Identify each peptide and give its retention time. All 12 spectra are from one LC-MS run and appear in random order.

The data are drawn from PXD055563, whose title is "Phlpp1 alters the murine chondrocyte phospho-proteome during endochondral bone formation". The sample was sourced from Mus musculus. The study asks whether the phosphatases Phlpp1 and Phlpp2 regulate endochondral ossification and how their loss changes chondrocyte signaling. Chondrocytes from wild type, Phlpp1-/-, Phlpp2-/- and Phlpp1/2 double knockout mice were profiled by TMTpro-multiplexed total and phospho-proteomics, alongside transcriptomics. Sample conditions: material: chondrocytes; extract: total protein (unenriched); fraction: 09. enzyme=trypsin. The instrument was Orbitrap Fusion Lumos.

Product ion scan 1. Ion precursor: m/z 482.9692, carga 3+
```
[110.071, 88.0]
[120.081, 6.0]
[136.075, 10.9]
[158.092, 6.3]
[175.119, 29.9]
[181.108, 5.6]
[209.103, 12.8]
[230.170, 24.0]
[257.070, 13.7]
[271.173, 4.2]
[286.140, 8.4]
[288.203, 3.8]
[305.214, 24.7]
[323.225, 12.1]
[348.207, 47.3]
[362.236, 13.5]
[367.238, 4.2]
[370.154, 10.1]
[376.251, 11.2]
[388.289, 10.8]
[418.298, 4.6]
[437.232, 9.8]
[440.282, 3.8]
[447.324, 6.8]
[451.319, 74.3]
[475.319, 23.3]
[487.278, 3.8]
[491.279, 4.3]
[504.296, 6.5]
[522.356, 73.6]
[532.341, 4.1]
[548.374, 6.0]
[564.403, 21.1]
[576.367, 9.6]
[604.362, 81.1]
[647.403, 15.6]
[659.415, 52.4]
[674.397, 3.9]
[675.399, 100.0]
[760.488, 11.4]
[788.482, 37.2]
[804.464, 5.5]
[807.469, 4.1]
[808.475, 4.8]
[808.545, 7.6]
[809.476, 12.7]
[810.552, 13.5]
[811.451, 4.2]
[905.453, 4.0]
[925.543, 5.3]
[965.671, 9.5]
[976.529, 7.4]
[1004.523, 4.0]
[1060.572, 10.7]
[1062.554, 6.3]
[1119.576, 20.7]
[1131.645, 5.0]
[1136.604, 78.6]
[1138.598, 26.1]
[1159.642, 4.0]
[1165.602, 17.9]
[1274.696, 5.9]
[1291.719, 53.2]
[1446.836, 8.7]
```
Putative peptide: [TMTpro]-GLEAIHAK[TMTpro]
Probability correct: 0.99
Peak assignments: 110.07 H immonium, 181.11 internal HA-CO, 209.10 internal HA, 305.21 intact tag, 362.24 b1, 447.32 a2, 451.32 y1, 475.32 b2, 522.36 y2, 576.37 a3, 604.36 b3, 647.40 a4, 659.42 y3, 675.40 b4, 760.49 a5, 788.48 b5, 925.54 b6
Elution time: 58.5 minutes

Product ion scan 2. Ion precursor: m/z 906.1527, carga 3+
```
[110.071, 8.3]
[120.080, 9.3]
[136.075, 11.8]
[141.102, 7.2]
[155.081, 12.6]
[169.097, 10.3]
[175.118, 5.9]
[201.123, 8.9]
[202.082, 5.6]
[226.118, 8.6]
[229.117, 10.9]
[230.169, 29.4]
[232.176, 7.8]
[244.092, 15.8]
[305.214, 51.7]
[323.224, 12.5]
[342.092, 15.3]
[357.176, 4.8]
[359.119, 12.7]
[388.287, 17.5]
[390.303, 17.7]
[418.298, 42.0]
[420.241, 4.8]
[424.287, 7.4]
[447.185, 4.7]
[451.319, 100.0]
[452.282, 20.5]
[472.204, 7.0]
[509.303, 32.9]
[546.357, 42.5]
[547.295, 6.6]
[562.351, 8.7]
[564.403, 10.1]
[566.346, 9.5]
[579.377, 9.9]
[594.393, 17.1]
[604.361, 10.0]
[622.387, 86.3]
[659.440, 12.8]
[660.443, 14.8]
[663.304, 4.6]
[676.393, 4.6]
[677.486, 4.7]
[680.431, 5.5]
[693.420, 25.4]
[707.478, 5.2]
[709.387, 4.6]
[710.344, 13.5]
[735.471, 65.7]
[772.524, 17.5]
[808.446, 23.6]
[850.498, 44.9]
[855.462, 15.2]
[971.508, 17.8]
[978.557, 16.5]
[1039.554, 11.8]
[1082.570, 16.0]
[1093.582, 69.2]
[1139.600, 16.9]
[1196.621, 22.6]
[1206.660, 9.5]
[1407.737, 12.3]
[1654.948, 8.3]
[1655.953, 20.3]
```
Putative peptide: [TMTpro]-FGLLDQDLSNIGPAYDNQK[TMTpro]
Probability correct: 0.99
Peak assignments: 120.08 F immonium, 136.08 Y immonium, 141.10 internal PA-CO, 155.08 internal GP, 169.10 internal PA, 201.12 internal LS, 202.08 internal SN, 226.12 internal GPA, 229.12 internal LD, 244.09 internal DQ, 305.21 intact tag, 357.18 internal LDQ, 359.12 internal DQD, 424.29 a1, 447.19 internal PAYD, 451.32 y1, 452.28 b1, 472.20 internal LDQD, 509.30 b2, 562.35 y2-NH3, 579.38 y2, 594.39 a3, 622.39 b3, 676.39 y3-NH3, 693.42 y3, 707.48 a4, 735.47 b4, 808.45 y4, 850.50 b5, 971.51 y5, 978.56 b6, 1093.58 b7, 1139.60 y7, 1196.62 y8, 1206.66 b8, 1407.74 b10
Elution time: 110.6 minutes

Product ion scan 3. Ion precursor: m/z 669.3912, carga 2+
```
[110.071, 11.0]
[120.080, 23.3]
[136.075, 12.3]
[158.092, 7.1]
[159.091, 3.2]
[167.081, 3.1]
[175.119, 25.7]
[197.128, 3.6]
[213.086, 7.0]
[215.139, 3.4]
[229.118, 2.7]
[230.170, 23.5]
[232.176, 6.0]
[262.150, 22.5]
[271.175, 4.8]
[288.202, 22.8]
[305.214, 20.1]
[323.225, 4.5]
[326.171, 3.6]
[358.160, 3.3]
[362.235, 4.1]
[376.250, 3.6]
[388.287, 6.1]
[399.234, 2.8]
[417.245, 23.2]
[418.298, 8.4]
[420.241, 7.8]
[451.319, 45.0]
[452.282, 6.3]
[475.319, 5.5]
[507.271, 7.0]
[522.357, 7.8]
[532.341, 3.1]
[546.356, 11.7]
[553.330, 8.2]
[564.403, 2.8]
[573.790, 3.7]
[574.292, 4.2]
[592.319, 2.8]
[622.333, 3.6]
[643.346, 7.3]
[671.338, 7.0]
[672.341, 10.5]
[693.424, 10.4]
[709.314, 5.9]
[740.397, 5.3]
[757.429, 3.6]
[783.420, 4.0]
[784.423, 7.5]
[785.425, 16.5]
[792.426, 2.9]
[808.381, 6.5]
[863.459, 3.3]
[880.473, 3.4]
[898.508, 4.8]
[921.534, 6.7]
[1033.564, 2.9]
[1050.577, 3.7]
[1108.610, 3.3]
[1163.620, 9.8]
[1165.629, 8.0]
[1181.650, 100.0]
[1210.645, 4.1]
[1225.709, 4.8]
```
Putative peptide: [TMTpro]-GLAFLDELR
Probability correct: 0.99
Peak assignments: 120.08 F immonium, 158.09 y1-NH3, 175.12 y1, 271.18 y2-NH3, 288.20 y2, 305.21 intact tag, 358.16 internal LDE, 362.24 b1, 399.23 y3-H2O, 417.25 y3, 475.32 b2, 546.36 b3, 693.42 b4, 792.43 y6, 863.46 y7, 921.53 b6, 1050.58 b7
Elution time: 108.8 minutes

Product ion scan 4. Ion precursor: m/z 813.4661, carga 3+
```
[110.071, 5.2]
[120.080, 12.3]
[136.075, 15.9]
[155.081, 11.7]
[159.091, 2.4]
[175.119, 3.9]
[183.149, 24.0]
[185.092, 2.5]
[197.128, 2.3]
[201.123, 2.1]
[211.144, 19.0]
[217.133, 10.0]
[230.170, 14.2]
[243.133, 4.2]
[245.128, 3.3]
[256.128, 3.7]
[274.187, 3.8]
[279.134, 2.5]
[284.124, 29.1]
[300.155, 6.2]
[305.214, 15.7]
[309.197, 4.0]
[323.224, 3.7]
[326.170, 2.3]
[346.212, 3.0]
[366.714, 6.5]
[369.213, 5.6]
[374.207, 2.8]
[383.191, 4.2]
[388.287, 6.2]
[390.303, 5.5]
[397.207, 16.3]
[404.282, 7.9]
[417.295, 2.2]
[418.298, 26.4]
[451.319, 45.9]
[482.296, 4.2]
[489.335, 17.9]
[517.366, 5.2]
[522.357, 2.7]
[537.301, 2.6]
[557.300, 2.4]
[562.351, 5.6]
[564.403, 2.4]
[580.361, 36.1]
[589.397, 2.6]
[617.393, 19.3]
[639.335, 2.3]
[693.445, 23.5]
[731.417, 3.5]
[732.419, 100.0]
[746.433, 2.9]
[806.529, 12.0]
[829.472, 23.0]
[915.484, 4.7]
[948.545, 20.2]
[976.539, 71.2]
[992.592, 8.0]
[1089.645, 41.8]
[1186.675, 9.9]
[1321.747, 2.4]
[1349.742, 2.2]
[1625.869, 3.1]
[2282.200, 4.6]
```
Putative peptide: [TMTpro]-LAQDPFPLYPGELLEK[TMTpro]
Probability correct: 0.99
Peak assignments: 120.08 F immonium, 136.08 Y immonium, 155.08 internal PG, 183.15 internal PL-CO, 211.14 internal PL, 217.13 internal PF-CO, 243.13 internal EL, 245.13 internal PF, 284.12 internal PGE, 300.16 internal GEL, 305.21 intact tag, 374.21 internal PLY, 390.30 a1, 397.21 internal PGEL, 418.30 b1, 451.32 y1, 489.34 b2, 562.35 y2-H2O, 580.36 y2, 589.40 a3, 617.39 b3, 639.34 internal PGELLE, 693.45 y3, 732.42 b4, 806.53 y4, 829.47 b5, 948.55 a6, 976.54 b6, 992.59 y6, 1089.65 y7, 1186.68 b8, 1321.75 a9, 1349.74 b9
Elution time: 120.9 minutes

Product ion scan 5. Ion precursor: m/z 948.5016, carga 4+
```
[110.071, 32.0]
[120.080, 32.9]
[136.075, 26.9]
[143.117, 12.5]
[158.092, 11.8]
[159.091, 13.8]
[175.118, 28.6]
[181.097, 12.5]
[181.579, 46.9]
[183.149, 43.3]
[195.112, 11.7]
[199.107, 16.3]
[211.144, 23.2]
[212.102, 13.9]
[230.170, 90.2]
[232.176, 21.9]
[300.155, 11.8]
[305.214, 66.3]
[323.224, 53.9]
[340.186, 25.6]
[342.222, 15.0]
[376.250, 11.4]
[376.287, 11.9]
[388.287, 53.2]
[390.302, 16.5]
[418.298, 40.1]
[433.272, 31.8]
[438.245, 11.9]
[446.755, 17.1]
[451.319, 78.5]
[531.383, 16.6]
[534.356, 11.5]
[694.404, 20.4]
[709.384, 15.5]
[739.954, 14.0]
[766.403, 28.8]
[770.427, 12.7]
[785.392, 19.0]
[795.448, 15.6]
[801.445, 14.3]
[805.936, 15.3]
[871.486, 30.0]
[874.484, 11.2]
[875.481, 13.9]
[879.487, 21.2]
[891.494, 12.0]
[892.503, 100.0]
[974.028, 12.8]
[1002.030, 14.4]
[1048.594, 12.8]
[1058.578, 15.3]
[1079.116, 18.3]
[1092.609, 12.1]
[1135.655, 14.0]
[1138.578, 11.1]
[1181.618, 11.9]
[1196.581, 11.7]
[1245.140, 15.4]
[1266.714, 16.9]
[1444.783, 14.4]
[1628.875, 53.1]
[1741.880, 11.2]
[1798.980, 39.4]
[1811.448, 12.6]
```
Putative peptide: [TMTpro]-QFEGLSDDK[TMTpro]LGFGLEDEPLEAPTK[TMTpro]EN
Probability correct: 0.99
Peak assignments: 120.08 F immonium, 300.16 internal EGL, 305.21 intact tag, 340.19 internal EPL, 433.27 b1, 438.25 y5-NH3²⁺, 446.76 y5²⁺, 694.40 y3, 709.38 b3, 766.40 b4, 795.45 y4, 805.94 b9-H2O²⁺, 871.49 b10²⁺, 875.48 y5-NH3, 879.49 b5, 892.50 y5, 1002.03 b13²⁺, 1058.58 b14²⁺, 1196.58 b8, 1245.14 b17²⁺, 1628.88 b9, 1798.98 b11
Elution time: 105.2 minutes

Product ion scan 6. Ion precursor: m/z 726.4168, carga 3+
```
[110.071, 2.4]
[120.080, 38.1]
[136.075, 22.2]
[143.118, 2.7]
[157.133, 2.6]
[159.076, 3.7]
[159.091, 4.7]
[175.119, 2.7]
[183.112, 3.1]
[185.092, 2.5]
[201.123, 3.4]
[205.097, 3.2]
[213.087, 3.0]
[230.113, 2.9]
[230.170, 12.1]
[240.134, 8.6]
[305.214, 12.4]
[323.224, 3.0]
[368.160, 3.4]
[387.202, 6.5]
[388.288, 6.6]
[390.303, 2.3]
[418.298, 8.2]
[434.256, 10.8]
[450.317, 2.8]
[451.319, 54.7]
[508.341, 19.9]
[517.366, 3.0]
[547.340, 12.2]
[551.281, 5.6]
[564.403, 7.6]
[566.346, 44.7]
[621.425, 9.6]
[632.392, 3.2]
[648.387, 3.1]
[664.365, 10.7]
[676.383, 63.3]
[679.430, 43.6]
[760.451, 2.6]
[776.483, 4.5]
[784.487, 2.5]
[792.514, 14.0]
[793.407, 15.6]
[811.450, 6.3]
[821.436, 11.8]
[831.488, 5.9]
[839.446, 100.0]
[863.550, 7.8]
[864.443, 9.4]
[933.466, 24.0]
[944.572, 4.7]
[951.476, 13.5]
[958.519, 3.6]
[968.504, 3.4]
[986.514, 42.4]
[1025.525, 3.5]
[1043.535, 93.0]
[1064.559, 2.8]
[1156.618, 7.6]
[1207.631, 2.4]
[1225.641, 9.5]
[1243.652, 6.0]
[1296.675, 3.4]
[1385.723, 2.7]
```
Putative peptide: [TMTpro]-ELEYFGLSAAILDK[TMTpro]
Probability correct: 0.99
Peak assignments: 120.08 F immonium, 136.08 Y immonium, 159.08 internal SA, 183.11 internal LS-H2O, 201.12 internal LS, 205.10 internal FG, 230.11 internal SAA, 305.21 intact tag, 368.16 internal YFG, 434.26 b1, 451.32 y1, 547.34 b2, 566.35 y2, 648.39 a3, 676.38 b3, 679.43 y3, 792.51 y4, 811.45 a4, 821.44 b4-H2O, 839.45 b4, 863.55 y5, 958.52 a5, 968.50 b5-H2O, 986.51 b5, 1025.53 b6-H2O, 1043.54 b6, 1156.62 b7, 1225.64 b8-H2O, 1243.65 b8, 1296.68 b9-H2O, 1385.72 b10
Elution time: 120.9 minutes

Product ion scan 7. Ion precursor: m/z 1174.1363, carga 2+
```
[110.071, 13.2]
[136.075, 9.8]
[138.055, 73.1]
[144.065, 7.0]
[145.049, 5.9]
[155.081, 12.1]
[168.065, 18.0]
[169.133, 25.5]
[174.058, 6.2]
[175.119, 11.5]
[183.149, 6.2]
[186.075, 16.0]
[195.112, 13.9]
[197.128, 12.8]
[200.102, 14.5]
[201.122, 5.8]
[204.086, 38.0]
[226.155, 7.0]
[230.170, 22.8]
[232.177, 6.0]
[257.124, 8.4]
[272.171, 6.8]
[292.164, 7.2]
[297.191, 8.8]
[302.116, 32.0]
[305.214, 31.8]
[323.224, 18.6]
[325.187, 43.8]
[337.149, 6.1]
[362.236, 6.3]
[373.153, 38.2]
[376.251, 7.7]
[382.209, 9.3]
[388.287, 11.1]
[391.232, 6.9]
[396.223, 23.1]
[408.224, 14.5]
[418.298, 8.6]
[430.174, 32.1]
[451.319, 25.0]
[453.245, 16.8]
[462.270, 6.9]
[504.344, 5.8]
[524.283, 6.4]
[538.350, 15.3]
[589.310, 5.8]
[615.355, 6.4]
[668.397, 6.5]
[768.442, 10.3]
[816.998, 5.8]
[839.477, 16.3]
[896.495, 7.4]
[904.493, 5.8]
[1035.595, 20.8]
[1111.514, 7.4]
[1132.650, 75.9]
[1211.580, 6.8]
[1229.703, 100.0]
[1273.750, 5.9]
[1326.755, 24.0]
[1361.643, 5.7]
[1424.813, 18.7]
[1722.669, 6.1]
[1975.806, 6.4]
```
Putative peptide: [Acetyl]-MQAGPVQAVPPPPPVATESK[TMTpro]
Probability correct: 0.99
Peak assignments: 174.06 b1, 257.12 internal QAG, 292.16 internal PPP, 302.12 b2, 305.21 intact tag, 325.19 internal PVQ, 373.15 b3, 382.21 internal GPVQ, 391.23 internal VPPP, 396.22 internal PVQA, 430.17 b4, 451.32 y1, 462.27 internal PPPVA, 538.35 y2, 768.44 y4, 839.48 y5, 1035.60 y7, 1132.65 y8, 1229.70 y9, 1326.76 y10
Elution time: 91.4 minutes

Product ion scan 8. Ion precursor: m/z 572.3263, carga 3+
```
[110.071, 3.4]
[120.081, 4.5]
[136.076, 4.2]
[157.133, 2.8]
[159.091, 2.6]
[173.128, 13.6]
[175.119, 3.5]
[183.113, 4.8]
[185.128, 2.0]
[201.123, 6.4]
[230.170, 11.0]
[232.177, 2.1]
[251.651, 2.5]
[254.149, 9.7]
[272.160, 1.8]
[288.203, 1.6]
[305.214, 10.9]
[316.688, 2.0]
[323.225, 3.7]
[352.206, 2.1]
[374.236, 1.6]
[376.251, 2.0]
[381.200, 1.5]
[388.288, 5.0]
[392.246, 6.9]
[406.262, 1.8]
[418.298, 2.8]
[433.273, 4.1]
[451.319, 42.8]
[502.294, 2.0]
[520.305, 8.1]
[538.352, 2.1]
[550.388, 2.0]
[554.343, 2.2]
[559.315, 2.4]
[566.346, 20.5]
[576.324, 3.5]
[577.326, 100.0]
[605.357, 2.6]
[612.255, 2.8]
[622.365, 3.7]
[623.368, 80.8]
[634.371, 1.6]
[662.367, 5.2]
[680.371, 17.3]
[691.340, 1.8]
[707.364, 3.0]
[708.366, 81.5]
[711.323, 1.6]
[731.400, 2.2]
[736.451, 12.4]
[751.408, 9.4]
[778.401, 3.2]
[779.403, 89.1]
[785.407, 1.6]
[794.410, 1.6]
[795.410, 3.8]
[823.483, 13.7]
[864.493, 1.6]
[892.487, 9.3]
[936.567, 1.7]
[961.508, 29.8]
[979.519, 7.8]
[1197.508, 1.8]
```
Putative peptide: [TMTpro]-SQGMALSLGDK[TMTpro]
Probability correct: 0.99
Peak assignments: 157.13 internal AL-CO, 173.13 internal LS-CO, 183.11 internal LS-H2O, 185.13 internal AL, 201.12 internal LS, 254.15 internal ALS-H2O, 272.16 internal ALS, 305.21 intact tag, 392.25 b1, 451.32 y1, 502.29 b2-H2O, 520.31 b2, 559.32 b3-H2O, 566.35 y2, 577.33 b3, 605.36 y3-H2O, 623.37 y3, 662.37 y10²⁺, 680.37 a4, 691.34 b4-NH3, 708.37 b4, 736.45 y4, 751.41 a5, 779.40 b5, 823.48 y5, 864.49 a6, 892.49 b6, 936.57 y6, 961.51 b7-H2O, 979.52 b7
Elution time: 78.5 minutes

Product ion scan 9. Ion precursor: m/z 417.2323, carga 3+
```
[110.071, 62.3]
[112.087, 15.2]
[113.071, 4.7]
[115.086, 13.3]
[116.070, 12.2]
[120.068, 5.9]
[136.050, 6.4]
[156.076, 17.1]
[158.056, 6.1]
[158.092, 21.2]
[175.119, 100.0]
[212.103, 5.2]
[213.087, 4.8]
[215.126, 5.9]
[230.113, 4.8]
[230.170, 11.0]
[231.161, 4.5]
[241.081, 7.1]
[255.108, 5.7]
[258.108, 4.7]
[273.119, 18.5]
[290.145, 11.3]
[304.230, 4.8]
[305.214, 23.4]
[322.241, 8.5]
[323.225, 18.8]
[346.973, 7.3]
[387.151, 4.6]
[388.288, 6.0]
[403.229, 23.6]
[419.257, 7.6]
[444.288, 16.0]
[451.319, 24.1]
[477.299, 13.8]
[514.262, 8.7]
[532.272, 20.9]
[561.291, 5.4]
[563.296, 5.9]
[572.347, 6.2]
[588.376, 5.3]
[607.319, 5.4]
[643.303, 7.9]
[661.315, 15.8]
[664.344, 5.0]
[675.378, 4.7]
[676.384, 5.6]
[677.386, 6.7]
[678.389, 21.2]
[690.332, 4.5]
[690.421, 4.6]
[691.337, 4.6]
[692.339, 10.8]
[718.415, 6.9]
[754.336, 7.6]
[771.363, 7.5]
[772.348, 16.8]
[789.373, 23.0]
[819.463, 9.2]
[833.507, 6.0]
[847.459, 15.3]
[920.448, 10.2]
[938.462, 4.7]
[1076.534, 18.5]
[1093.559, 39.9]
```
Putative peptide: [TMTpro]-RQEELDR
Probability correct: 0.99
Peak assignments: 112.09 R-NH3 immonium, 158.09 y1-NH3, 175.12 y1, 231.16 b1²⁺, 273.12 y2-NH3, 290.15 y2, 305.21 intact tag, 387.15 internal QEE, 403.23 y3, 514.26 y4-H2O, 532.27 y4, 572.35 b2-NH3, 643.30 y5-H2O, 661.32 y5, 690.42 a3, 718.42 b3, 771.36 y6-H2O, 772.35 y6-NH3, 789.37 y6, 819.46 a4, 847.46 b4
Elution time: 22.1 minutes

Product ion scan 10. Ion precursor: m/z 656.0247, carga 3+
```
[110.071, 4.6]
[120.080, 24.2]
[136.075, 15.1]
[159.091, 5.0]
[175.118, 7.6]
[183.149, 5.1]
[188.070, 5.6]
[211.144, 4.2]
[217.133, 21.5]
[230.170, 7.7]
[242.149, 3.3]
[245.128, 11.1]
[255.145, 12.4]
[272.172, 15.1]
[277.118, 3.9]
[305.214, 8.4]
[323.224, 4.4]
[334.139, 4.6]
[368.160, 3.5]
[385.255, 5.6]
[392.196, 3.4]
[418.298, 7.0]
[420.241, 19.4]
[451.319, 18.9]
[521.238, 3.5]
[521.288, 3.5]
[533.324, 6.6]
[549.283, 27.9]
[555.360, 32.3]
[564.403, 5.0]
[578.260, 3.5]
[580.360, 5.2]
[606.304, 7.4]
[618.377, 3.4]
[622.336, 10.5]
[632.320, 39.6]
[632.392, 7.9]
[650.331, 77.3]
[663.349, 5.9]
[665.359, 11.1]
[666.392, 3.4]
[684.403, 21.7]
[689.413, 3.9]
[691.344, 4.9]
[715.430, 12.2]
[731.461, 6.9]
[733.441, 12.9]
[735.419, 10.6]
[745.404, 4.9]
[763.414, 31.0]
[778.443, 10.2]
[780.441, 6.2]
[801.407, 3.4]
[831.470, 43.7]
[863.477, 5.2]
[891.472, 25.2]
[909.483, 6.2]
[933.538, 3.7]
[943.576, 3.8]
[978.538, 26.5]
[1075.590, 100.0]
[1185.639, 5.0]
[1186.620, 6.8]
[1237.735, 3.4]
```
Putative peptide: [TMTpro]-DETLQPFFEGLLPR
Probability correct: 0.99
Peak assignments: 120.08 F immonium, 175.12 y1, 183.15 internal LP-CO, 211.14 internal LP, 217.13 internal PF-CO, 242.15 internal LQ, 245.13 internal PF, 255.15 y2-NH3, 272.17 y2, 277.12 internal FE, 305.21 intact tag, 334.14 internal FEG, 385.26 y3, 392.20 internal PFF, 420.24 b1, 521.24 internal PFFE, 521.29 a2, 549.28 b2, 555.36 y5, 578.26 internal PFFEG, 622.34 a3, 632.32 b3-H2O, 650.33 b3, 666.39 y6-H2O, 684.40 y6, 691.34 internal PFFEGL, 735.42 a4, 745.40 b4-H2O, 763.41 b4, 831.47 y7, 863.48 a5, 891.47 b5, 978.54 y8, 1075.59 y9, 1185.64 y10-H2O, 1186.62 y10-NH3
Elution time: 121.7 minutes

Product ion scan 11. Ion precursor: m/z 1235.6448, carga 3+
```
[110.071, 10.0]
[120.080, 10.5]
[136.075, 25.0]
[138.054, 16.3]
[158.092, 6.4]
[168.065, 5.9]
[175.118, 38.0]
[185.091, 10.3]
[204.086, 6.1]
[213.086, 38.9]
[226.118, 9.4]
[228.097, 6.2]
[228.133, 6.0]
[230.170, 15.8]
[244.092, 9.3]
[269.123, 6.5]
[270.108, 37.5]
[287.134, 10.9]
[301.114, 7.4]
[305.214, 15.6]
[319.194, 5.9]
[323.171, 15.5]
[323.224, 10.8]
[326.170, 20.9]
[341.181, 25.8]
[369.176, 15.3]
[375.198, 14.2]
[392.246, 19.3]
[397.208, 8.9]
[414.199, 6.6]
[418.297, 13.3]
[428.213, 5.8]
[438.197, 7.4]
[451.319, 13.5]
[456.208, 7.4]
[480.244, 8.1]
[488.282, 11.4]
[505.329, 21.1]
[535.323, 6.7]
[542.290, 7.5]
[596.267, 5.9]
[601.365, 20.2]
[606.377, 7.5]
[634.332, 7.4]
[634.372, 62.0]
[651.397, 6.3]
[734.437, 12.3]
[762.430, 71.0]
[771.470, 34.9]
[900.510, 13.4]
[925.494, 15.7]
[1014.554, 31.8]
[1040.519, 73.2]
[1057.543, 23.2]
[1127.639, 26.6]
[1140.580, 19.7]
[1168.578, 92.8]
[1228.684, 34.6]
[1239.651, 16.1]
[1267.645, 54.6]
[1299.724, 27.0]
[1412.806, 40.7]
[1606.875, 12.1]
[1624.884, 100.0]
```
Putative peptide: [TMTpro]-SLEQYDQVPDGVSGTSLPDLATLNEGILLAER
Probability correct: 0.99
Peak assignments: 136.08 Y immonium, 158.09 y1-NH3, 175.12 y1, 185.09 internal PD-CO, 213.09 internal PD, 228.13 internal QV, 244.09 internal DQ, 270.11 internal PDG, 287.13 y2-NH3, 301.11 internal NEG, 305.21 intact tag, 326.17 internal LPD, 369.18 internal VPDG, 375.20 y3, 392.25 b1, 397.21 internal PDLA, 414.20 internal LNEG, 456.21 internal PDGVS, 488.28 y4, 505.33 b2, 601.37 y5, 606.38 a3, 634.37 b3, 734.44 a4, 762.43 b4, 771.47 y7, 900.51 y8, 925.49 b5, 1014.55 y9, 1040.52 b6, 1127.64 y10, 1140.58 a7, 1168.58 b7, 1228.68 y11, 1239.65 a8, 1267.65 b8, 1299.72 y12, 1412.81 y13, 1606.88 y15-H2O, 1624.88 y15
Elution time: 123.0 minutes

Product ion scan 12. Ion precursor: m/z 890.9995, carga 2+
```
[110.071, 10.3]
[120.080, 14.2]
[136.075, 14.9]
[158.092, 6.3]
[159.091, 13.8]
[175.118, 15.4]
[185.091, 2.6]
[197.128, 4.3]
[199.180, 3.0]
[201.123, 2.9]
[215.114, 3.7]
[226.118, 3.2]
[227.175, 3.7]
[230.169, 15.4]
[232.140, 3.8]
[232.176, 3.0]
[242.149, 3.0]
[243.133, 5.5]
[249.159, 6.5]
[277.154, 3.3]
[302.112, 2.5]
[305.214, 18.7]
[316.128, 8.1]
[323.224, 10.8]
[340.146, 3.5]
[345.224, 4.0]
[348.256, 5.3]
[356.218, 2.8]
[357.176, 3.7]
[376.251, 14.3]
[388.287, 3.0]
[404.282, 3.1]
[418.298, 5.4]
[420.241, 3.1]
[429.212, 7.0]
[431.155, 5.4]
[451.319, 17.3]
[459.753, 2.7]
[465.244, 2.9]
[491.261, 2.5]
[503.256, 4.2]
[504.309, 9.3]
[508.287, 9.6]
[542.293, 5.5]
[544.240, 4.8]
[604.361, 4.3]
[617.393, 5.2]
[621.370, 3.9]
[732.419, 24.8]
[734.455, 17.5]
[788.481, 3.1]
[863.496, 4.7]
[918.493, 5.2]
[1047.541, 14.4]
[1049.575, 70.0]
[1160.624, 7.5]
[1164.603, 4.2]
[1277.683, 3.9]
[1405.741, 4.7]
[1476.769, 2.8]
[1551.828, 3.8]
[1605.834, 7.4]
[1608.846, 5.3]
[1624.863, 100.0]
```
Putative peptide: [TMTpro]-AQLDWELIYIGR
Probability correct: 0.99
Peak assignments: 136.08 Y immonium, 158.09 y1-NH3, 159.09 W immonium, 175.12 y1, 199.18 internal LI-CO, 215.11 y2-NH3, 227.18 internal LI, 232.14 y2, 242.15 internal QL, 243.13 internal EL, 249.16 internal IY-CO, 277.15 internal IY, 302.11 internal DW, 305.21 intact tag, 316.13 internal WE, 345.22 y3, 348.26 a1, 356.22 internal ELI, 357.18 internal QLD, 376.25 b1, 429.21 internal WEL, 431.16 internal DWE, 491.26 y4-NH3, 504.31 b2, 508.29 y4, 542.29 internal WELI, 544.24 internal LDWE, 617.39 b3, 621.37 y5, 732.42 b4, 734.46 y6, 863.50 y7, 918.49 b5, 1047.54 b6, 1049.58 y8, 1160.62 b7, 1164.60 y9, 1277.68 y10, 1405.74 y11
Elution time: 113.2 minutes